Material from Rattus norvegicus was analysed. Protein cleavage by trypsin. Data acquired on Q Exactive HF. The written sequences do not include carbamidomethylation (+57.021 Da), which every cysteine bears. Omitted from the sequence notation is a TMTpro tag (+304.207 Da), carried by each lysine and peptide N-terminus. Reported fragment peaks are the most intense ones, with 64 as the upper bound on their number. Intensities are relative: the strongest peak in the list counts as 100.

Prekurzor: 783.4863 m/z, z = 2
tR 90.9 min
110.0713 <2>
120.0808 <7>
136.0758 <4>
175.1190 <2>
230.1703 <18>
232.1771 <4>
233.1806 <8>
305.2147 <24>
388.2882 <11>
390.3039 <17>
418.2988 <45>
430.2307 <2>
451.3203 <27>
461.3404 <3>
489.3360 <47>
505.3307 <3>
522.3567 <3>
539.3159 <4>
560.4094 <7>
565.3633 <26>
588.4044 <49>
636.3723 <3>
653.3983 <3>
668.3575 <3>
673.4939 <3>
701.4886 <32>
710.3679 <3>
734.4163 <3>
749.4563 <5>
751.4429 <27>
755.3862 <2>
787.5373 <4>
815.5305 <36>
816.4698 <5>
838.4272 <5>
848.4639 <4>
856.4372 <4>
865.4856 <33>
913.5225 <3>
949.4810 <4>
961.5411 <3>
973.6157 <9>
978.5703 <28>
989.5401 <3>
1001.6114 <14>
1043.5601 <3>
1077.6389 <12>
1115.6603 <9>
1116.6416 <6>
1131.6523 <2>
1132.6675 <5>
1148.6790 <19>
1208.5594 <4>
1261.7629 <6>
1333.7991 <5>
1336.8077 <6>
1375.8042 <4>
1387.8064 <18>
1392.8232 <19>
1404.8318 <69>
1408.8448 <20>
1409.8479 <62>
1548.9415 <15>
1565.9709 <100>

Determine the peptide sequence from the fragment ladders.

The precursor, m/z 783.4863 with charge state 2+, has neutral mass 1564.958 Da.

Start at 19.018 (water plus a proton) and follow the y series from the C-terminus:
y1 451.3203: +432.3025 = K(+304.21)
y2 565.3633: +114.0430 = N
y3 751.4429: +186.0796 = W
y4 865.4856: +114.0427 = N
y5 978.5703: +113.0847 = L/I
y6 1077.6389: +99.0686 = V
y7 1148.6790: +71.0401 = A
Final y -> MH+: 417.29 = L/I with the terminal +304.21

b series from the N-terminal end, starting value H+ (1.007):
b1 418.2988: +417.2915 = L/I with the terminal +304.21
b2 489.3360: +71.0372 = A
b3 588.4044: +99.0684 = V
b4 701.4886: +113.0842 = L/I
b5 815.5305: +114.0419 = N
b6 1001.6114: +186.0809 = W
b7 1115.6603: +114.0489 = N
Step from the last b ion to MH+ less water: 432.29 = K(+304.21)

The peptide comes out as LAVLNWNK, calculated mass 1564.959 Da. The masses do not tell L from I, so that choice is not read from the ladders.

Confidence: 0.99
Identified fragments:
- 451.3203: y1
- 565.3633: y2
- 751.4429: y3
- 865.4856: y4
- 978.5703: y5
- 1077.6389: y6
- 1148.6790: y7
- 418.2988: b1
- 489.3360: b2
- 588.4044: b3
- 701.4886: b4
- 815.5305: b5
- 1001.6114: b6
- 1115.6603: b7
- 734.4163: y3-NH3
- 848.4639: y4-NH3
- 961.5411: y5-NH3
- 1131.6523: y7-NH3
- 390.3039: a1
- 461.3404: a2
- 560.4094: a3
- 673.4939: a4
- 787.5373: a5
- 973.6157: a6
- 1565.9709: precursor
- 305.2147: intact tag
Probably co-isolated: SFESTVGQGSDTYSYIFR, charge 3, m/z 783.38; its peaks: y1 175.1190, b2 539.3159, b3 668.3575, b4 755.3862, b5 856.4372, y7 949.4810, y10 1208.5594